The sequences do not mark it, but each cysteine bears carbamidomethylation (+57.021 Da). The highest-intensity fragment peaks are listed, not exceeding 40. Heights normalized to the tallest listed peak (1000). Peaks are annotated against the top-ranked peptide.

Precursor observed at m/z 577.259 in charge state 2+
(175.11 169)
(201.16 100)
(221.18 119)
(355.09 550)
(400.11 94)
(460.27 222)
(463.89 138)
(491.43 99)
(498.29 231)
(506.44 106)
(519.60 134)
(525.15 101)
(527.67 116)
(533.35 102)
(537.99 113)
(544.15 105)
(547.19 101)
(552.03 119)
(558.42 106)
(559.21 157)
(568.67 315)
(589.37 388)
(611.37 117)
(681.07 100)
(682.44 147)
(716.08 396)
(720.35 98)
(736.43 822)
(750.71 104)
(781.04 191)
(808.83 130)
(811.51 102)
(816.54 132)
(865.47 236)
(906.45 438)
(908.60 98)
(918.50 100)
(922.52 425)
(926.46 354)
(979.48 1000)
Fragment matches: 460.27 y4, 589.37 y5 +E, 736.43 y6 +F, 865.47 y7 +E, 922.52 y8 +G, 979.48 y9 +G, 400.11 b5-18, 547.19 b6-18, 175.11 b2 or y1, 568.67 precursor-18^2
Rank 1: SSGGEFEDVAR, very strong, 99%
Order not shown by the fragments: D8-R11

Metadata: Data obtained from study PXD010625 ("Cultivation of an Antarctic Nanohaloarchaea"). The sample: run type: fraction series; organism: Candidatus Nanohaloarchaeum antarcticus with Halorubrum lacusprofundi (enrichment co-culture); material: cells (whole cell protein extract); extract: SDS-PAGE gel slice, in-gel trypsin digest; fraction: gel slice 175-315 kDa. The proteins underwent trypsin digestion. Which instrument? Orbitrap Fusion Lumos. The fragment scans are low resolution (about ±0.5 m/z).